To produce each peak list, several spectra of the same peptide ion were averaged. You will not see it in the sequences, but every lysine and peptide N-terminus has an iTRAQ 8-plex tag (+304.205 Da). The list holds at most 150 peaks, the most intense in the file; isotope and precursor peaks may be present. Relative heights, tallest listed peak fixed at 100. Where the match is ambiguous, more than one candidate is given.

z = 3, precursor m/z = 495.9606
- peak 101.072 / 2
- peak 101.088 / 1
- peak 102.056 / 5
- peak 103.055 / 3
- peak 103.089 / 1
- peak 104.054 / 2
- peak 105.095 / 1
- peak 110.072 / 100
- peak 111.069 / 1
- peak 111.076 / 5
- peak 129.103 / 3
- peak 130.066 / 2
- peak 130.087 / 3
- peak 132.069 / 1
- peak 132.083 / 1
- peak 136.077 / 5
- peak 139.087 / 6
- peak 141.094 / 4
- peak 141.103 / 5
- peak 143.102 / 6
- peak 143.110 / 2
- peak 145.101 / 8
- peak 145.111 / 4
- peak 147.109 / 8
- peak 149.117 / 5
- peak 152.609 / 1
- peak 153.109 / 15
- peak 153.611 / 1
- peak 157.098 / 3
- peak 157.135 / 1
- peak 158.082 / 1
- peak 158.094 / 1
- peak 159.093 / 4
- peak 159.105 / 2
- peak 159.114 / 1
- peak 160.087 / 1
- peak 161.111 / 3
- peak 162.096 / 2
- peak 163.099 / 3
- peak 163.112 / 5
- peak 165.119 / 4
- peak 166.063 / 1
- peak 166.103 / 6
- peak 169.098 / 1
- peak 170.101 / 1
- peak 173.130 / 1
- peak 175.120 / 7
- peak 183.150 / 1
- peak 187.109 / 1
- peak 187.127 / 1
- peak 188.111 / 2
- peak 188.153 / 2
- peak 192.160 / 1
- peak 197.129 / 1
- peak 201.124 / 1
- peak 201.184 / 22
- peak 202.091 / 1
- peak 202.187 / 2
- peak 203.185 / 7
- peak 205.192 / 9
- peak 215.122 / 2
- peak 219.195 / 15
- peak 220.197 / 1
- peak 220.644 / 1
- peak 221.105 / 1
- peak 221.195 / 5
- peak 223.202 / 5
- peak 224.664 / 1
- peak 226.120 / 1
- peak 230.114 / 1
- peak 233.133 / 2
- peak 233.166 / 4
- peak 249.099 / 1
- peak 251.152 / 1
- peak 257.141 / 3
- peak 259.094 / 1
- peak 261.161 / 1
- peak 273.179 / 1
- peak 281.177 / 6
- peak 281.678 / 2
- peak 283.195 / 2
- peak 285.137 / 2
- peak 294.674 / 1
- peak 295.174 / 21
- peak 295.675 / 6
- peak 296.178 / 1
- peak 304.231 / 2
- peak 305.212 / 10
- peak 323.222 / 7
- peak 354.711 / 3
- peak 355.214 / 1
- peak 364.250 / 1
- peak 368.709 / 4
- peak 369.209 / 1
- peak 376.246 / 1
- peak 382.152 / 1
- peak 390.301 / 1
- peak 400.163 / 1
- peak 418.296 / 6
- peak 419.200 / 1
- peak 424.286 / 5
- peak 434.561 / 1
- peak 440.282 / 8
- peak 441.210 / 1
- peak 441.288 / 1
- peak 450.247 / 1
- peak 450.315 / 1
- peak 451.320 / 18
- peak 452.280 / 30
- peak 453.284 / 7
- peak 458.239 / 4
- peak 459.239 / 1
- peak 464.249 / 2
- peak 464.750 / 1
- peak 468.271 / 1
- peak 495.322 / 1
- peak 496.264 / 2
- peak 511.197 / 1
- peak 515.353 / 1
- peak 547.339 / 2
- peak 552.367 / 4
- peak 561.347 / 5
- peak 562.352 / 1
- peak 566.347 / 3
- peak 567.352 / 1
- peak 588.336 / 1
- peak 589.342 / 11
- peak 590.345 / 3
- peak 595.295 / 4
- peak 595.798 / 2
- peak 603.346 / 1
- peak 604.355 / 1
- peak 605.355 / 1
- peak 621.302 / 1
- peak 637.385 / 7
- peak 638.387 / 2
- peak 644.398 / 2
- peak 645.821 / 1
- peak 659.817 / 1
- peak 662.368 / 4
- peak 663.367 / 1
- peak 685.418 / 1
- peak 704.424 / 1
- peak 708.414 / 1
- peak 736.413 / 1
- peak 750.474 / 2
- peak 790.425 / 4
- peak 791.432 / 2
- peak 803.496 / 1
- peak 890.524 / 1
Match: FHFIADK, probability 99%
Modified residues: only the fixed ones | Organism: Escherichia coli
Fragment annotation:
110.072,immonium H
111.076,immonium H 13C
233.166,internal FI-CO
257.141,internal HF-CO
261.161,internal FI
285.137,internal HF
295.174,b2(2+)
295.675,b2(2+) 13C
296.178,b2(2+) 13C2
305.212,whole tag
368.709,b3(2+)
369.209,b3(2+) 13C
424.286,a1
451.320,y1
452.280,b1
453.284,b1 13C
561.347,a2
562.352,a2 13C
566.347,y2
567.352,y2 13C
589.342,b2
590.345,b2 13C
637.385,y3
638.387,y3 13C
708.414,a3
736.413,b3
750.474,y4

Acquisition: The sample was obtained from Escherichia coli. The fragmentation method was HCD.